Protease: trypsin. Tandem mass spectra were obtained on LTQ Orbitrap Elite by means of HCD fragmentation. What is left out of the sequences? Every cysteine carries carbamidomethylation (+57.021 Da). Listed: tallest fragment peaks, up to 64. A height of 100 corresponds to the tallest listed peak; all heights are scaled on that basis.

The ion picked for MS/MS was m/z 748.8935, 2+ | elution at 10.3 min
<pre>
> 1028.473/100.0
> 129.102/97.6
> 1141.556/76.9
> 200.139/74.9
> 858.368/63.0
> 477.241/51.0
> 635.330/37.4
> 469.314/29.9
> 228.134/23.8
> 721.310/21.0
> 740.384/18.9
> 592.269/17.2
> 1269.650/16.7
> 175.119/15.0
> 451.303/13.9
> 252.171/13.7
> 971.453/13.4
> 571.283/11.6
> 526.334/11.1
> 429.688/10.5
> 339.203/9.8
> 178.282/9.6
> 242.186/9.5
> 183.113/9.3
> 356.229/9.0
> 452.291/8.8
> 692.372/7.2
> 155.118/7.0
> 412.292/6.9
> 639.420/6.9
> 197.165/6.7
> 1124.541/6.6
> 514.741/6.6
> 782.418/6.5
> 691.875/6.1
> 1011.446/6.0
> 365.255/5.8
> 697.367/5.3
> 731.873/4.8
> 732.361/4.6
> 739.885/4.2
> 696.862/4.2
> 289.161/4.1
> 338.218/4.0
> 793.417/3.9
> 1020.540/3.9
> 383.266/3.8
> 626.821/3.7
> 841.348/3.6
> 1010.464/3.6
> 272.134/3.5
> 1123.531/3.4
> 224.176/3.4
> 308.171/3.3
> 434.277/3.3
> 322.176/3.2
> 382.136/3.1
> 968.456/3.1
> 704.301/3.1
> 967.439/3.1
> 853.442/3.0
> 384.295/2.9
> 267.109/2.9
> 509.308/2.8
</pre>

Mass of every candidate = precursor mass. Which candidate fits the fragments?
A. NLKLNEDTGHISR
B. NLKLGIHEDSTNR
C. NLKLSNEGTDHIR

Choice B, NLKLGIHEDSTNR. Matching the b and y ions to the spectrum gives 11 for A, 21 for B and 11 for C.

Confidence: 0.99
Assigned peaks: 1028.473 = y9 | 1141.556 = y10 | 200.139 = a2 | 858.368 = y7 | 477.241 = y4 | 635.330 = y11++ | 469.314 = b4 | 228.134 = b2 | 721.310 = y6 | 740.384 = prec-NH3++ | 592.269 = y5 | 1269.650 = y11 | 175.119 = y1 | 451.303 = b4-H2O | 971.453 = y8 | 571.283 = y10++ | 526.334 = b5 | 429.688 = y7++ | 339.203 = b3-NH3 | 242.186 = int LK | 356.229 = b3 | 452.291 = b4-NH3 | 692.372 = y12++ isotope | 412.292 = int LKLG | 639.420 = b6 | 1124.541 = y10-NH3 | 514.741 = y9++ | 691.875 = y12++ | 1011.446 = y9-NH3 | 739.885 = prec-H2O++ | 289.161 = y2 | 338.218 = b3-H2O | 1020.540 = b9 | 626.821 = y11-NH3++ | 841.348 = y7-NH3 | 1010.464 = y9-H2O | 272.134 = y2-NH3 | 308.171 = int GIH | 382.136 = int HED | 267.109 = int HE | 509.308 = b5-NH3